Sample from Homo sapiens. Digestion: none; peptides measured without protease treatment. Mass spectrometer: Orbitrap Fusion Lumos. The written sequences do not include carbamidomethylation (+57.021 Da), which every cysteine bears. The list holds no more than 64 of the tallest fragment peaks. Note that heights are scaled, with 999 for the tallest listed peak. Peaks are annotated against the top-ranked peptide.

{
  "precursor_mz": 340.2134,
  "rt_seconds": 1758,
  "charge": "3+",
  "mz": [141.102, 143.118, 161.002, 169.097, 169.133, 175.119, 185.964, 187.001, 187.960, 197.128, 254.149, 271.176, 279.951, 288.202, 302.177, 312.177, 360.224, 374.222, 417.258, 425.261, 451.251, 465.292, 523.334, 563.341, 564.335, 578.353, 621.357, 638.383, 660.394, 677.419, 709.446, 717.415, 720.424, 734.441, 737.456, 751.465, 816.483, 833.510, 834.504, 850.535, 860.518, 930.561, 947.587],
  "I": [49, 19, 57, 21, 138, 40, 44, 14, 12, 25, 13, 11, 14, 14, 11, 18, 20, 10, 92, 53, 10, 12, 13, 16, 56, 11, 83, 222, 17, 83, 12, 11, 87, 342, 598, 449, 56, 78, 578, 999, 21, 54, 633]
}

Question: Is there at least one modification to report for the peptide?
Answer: None to report.

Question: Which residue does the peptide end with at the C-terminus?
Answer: L/I (leucine or isoleucine).

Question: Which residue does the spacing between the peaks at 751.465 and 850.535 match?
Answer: The difference is 99.070, which corresponds to valine (V), residue mass 99.068.

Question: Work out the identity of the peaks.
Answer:
y2 288.202
y3 425.261
y6 751.465
y7 850.535
y8 947.587
b2 169.097
y2-NH3 271.176
y4-NH3 564.335
y5-NH3 677.419
y6-NH3 734.441
y7-NH3 833.510
y7-NH3(2+) 417.258
y8-NH3 930.561
a2 141.102
internal PV-CO 169.133
internal PV 197.128
internal PVG 254.149
internal PVGIR 523.334
internal PVGIRH 660.394

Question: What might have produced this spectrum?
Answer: APVGIRHRL
Confidence: 0.99